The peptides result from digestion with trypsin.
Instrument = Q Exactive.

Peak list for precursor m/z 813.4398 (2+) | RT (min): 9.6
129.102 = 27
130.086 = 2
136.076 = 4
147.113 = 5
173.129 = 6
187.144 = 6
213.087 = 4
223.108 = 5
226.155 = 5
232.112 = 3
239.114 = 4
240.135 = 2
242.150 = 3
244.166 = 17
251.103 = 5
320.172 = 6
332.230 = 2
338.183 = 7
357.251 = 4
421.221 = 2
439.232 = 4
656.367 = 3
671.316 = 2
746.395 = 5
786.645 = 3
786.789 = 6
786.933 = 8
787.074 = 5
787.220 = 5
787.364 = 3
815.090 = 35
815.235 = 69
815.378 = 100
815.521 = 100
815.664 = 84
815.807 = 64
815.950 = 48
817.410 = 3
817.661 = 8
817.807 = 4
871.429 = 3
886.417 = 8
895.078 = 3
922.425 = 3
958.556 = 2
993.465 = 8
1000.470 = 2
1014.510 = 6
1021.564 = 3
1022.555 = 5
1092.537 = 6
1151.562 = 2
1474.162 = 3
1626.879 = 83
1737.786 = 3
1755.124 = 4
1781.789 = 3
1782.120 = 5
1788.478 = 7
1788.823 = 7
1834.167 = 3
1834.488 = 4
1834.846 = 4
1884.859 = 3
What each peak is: {"y1": 147.11, "y3": 332.23, "y9": 1021.56, "b2": 251.10, "y1-H2O": 129.10, "y1-NH3": 130.09, "a2": 223.11, "Y immonium": 136.08}
Hits:
1) SYIQLWAFDAVKGK (weak)
Neutral mass: 1624.865 Da